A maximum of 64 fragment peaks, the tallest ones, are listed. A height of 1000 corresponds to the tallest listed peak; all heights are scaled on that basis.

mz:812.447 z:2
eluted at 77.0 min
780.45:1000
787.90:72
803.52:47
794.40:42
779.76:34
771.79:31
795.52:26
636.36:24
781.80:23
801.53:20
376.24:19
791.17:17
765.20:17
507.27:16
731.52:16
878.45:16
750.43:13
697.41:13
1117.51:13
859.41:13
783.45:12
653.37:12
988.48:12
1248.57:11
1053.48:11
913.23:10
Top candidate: (+229.16)-QQM(+15.99)ILEEMK(+229.16) (prob. 90%)
Modified residues: a TMT 6/10/11-plex tag on the N-terminus, oxidation on M3 and a TMT 6/10/11-plex tag on K9; Explained intensity: 9%; Protein match: Bromodomain adjacent to zinc finger domain protein 2A (BAZ2A, Q9UIF9); Position in protein: 813-821; Order not shown by the fragments: Q1-L5
Peak assignments: 803.52 parent-H2O++; 636.36 y3; 376.24 y1; 507.27 y2; 1117.51 b7; 859.41 b5; 988.48 b6

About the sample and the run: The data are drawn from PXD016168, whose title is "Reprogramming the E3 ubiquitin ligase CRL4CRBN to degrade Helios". Species: Homo sapiens. The digest was prepared with trypsin. Precursors were fragmented using CID; instrument: Orbitrap Fusion Lumos. Fragment m/z values are accurate only to about 0.5.